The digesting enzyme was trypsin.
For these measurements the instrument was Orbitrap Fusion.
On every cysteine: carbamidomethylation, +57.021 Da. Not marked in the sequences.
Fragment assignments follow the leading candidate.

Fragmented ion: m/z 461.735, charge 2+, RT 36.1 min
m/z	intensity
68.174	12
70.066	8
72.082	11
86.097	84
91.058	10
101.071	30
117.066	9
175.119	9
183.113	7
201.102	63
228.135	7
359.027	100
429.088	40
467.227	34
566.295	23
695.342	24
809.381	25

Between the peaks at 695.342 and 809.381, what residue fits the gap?
The match is asparagine (N): gap 114.039, residue mass 114.043.

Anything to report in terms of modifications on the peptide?
No, nothing to report.

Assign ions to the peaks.
86.10: imm(L/I), 467.23: y_3, 809.38: y_6, 695.34: y_5, 566.30: y_4, 72.08: imm(V), 175.12: y_1, 228.14: b_2

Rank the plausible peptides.
  LNEVYER (99%)

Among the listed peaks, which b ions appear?
b2.

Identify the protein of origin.
ABC transporter domain-containing protein (CHLRE_01g034950v5, A0A2K3E754), residues 299 to 305.

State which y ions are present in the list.
y1, y3, y4, y5 and y6.